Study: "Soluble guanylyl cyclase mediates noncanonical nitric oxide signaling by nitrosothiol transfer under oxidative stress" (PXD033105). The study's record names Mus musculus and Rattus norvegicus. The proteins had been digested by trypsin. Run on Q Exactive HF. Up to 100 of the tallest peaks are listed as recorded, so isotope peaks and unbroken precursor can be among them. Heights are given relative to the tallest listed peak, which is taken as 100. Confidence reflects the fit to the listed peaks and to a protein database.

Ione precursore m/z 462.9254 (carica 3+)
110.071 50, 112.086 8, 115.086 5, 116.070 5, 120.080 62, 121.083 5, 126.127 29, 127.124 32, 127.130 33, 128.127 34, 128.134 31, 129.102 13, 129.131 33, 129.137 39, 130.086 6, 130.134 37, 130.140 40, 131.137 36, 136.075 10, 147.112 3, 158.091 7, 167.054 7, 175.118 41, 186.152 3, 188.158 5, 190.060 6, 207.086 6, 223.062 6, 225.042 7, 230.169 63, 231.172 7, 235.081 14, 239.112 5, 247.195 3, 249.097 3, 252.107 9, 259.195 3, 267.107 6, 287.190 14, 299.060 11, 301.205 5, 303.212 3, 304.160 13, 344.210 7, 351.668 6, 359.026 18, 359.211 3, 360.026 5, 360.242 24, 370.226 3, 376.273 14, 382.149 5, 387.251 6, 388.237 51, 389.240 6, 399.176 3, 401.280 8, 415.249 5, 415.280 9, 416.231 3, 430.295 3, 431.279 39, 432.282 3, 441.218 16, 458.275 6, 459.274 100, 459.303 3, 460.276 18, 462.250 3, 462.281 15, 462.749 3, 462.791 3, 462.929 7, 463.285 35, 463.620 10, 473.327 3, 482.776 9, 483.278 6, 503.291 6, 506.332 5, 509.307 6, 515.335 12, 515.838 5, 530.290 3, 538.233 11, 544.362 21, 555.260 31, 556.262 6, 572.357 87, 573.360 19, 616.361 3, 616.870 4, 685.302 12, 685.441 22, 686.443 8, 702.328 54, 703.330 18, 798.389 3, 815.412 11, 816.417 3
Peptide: (+229.16)-GTALIFNHER [secure, 99%]
Modifications: a TMT 6/10/11-plex tag on the N-terminus
Formula: C59[13C]4H100N17[15N]O17
Monoisotopic mass: 1385.7618 Da
Matched intensity: 78%
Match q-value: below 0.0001
Protein match: Caspase-6 (Casp6, O35397)
Fragment ions:
110.071 → imm H
112.086 → imm R-NH3
120.080 → imm F
121.083 → imm F iso1
126.127 → reporter
127.124 → reporter
127.130 → reporter
128.127 → reporter
128.134 → reporter
129.131 → reporter
129.137 → reporter
130.134 → reporter
130.140 → reporter
131.137 → reporter
158.091 → y_1-NH3
175.118 → y_1
230.169 → tag ion
231.172 → tag ion iso1
239.112 → int(HE-CO)
249.097 → int(HE-H2O)
252.107 → int(NH)
259.195 → a_1
267.107 → int(HE)
287.190 → b_1
304.160 → y_2
351.668 → y_5++
360.242 → a_2
370.226 → b_2-H2O
388.237 → b_2
389.240 → b_2 iso1
399.176 → int(FNH)
431.279 → a_3
432.282 → a_3 iso1
441.218 → y_3
459.274 → b_3
460.276 → b_3 iso1
538.233 → y_4-NH3
544.362 → a_4
555.260 → y_4
556.262 → y_4 iso1
572.357 → b_4
573.360 → b_4 iso1
685.302 → y_5-NH3
685.441 → b_5
686.443 → b_5 iso1
702.328 → y_5
703.330 → y_5 iso1
798.389 → y_6-NH3
815.412 → y_6
816.417 → y_6 iso1